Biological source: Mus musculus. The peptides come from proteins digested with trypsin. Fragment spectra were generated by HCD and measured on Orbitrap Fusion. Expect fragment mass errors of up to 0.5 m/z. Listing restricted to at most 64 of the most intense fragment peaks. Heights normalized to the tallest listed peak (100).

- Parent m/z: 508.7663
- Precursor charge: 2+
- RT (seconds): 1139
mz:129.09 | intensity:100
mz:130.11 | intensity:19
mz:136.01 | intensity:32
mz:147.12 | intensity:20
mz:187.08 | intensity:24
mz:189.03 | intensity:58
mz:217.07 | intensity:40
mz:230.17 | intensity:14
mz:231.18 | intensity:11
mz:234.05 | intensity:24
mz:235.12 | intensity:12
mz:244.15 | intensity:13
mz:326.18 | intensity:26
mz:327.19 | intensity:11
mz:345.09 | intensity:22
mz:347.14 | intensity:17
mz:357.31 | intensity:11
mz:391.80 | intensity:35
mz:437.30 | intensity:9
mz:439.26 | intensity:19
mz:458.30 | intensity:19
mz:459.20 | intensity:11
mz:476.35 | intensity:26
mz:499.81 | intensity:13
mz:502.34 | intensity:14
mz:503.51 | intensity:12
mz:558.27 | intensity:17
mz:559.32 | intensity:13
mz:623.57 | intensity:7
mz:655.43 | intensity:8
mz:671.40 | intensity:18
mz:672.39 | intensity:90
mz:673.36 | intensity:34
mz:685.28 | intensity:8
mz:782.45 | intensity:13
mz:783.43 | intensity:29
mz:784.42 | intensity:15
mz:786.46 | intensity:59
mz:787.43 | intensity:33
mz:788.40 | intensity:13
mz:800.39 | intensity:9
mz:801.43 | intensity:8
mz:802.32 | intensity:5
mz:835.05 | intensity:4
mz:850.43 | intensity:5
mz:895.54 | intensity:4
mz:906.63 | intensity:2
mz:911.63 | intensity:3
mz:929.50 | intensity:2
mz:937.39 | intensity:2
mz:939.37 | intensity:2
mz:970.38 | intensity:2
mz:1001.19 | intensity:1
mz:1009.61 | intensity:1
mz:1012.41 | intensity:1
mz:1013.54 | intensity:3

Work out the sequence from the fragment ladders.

The precursor ion (m/z 508.7663, charge 2+) has a neutral mass of 1015.518 Da.

y-ion series, C-terminus onward, starting at 19.018 (water plus a proton):
y1 147.12: +128.10 = K/Q
y2 234.05: +86.93 = S
y3 347.14: +113.09 = L/I
y4 476.35: +129.21 = E
y6 672.39: +196.04 = a gap consistent with P + V
y7 800.39: +128.00 = K/Q
y8 929.50: +129.11 = E
Beyond the last y ion, up to the whole peptide (MH+): 87.03 = S

The b series goes from the N-terminus, and its starting value is a proton (1.007):
b2 217.07: +216.06 = a gap consistent with C + L/I, or D + T, or E + S
b3 345.09: +128.02 = K/Q

Reading, N- to C-terminus: SE(K/Q)[gap 196.04]ELS(K/Q) (unresolved stretches are given as masses). I and L are not distinguished.

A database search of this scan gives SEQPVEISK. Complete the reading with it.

196.04 Da is PV, whose residues add up to 196.121.
Peptide mass: 1015.519 Da (calculated).

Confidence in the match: 99%
Fragment annotation: 147.12 -> y1, 234.05 -> y2, 347.14 -> y3, 476.35 -> y4, 672.39 -> y6, 800.39 -> y7, 929.50 -> y8, 217.07 -> b2, 345.09 -> b3, 129.09 -> y1-H2O, 458.30 -> y4-H2O, 558.27 -> y5-NH3, 655.43 -> y6-NH3, 782.45 -> y7-H2O, 391.80 -> y7-H2O(2+), 189.03 -> a2, 783.43 -> b7 or y7-NH3, 499.81 -> precursor-H2O(2+), 673.36 -> y6+i